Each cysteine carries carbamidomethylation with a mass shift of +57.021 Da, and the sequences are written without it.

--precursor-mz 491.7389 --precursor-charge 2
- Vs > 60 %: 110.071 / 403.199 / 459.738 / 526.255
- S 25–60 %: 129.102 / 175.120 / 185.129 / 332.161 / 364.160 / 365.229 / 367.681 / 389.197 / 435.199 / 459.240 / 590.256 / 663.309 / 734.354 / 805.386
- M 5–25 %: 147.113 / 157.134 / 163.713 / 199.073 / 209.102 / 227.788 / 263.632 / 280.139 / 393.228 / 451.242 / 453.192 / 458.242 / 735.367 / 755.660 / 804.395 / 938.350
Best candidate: IAAHHMM(+15.99)R, 50%; alternatively IAAHHM(+15.99)MR, 50%
Organism: Mus musculus
Measured neutral mass: 981.463 Da
Ion assignments (top candidate): y4-CH4SO+ 526.255, H immonium 110.071, y7-CH4SO++ 403.199, y4+ 590.256, y5-CH4SO++ 332.161, y5++ 364.160, y6-CH4SO+ 734.354, y3-CH4SO+ 389.197, b2+ 185.129, y1+ 175.120, y7++ 435.199, y7-CH4SO+ 805.386, a4+ 365.229, a2+ 157.134, y3+ 453.192, b4+ 393.228

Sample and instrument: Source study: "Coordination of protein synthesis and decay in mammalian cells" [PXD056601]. organism=Mus musculus. Enzymatic digestion was performed using trypsin. Setup: Orbitrap Exploris 480, HCD.